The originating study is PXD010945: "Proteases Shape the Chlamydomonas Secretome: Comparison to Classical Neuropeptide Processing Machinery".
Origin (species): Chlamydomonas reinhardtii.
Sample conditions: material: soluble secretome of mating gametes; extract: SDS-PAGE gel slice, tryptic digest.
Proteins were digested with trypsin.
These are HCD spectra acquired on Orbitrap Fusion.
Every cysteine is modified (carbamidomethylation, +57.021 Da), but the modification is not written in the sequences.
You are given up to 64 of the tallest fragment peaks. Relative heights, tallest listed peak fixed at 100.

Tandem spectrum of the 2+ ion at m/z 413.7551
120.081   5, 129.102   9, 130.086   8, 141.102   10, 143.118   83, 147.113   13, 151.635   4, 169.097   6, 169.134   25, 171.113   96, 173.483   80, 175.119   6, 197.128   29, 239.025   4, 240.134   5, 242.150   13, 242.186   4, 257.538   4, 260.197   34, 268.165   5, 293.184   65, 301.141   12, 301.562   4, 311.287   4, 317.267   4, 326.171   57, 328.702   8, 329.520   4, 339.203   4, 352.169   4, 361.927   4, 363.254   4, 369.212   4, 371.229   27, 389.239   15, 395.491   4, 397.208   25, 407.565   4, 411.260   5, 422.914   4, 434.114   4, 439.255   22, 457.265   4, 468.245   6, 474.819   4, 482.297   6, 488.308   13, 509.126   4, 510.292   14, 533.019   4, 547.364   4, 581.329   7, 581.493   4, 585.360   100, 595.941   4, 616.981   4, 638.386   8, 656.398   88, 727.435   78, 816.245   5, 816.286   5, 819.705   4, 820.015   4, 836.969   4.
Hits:
- VAAPVELK [0.99]
PTMs: none | Protein's organism: Chlamydomonas reinhardtii | Neutral mass: 825.496 Da | Peptide ends: one end was not made by the enzyme
Peak assignments: 129.10 (y_1-H2O), 130.09 (y_1-NH3), 141.10 (AP-CO internal), 143.12 (a_2), 147.11 (y_1), 169.10 (AP internal), 169.13 (PV-CO internal), 171.11 (b_2), 197.13 (PV internal), 240.13 (AAP internal), 242.15 (b_3), 242.19 (y_2-H2O), 260.20 (y_2), 268.17 (APV internal), 293.18 (y_5(2+)), 326.17 (PVE internal), 328.70 (y_6(2+)), 339.20 (b_4), 371.23 (y_3-H2O), 389.24 (y_3), 397.21 (APVE internal), 439.26 (PVEL internal), 488.31 (y_4), 585.36 (y_5), 638.39 (y_6-H2O), 656.40 (y_6), 727.44 (y_7)